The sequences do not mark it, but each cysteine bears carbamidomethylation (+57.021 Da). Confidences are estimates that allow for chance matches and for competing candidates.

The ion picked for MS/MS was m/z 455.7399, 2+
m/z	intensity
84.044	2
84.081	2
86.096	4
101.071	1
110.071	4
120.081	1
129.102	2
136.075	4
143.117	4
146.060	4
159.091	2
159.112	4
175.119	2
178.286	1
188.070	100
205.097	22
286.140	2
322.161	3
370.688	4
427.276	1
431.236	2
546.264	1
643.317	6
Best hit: GIPPDQQR - 90%
Modifications: none
Formula: C38H63N13O13
Precursor error: -1.7 ppm
Explained intensity: 16%
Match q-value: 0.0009
Measured neutral mass: 909.465 Da
Peptide ends: one end was not made by the enzyme
Order not shown by the fragments: G1-I2
Peak labels: 175.119: y1, 431.236: y3, 546.264: y4, 643.317: y5, 322.161: y5^2, 370.688: y6^2, 143.117: a2, 84.044: immonium Q-NH3, 86.096: immonium L/I, 101.071: immonium Q

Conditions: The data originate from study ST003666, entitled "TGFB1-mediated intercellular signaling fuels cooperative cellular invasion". Biological source: Homo sapiens. The sample was digested using trypsin. The mass spectrometer used was Thermo Orbitrap Fusion Lumos Tribrid, with HCD as the fragmentation method.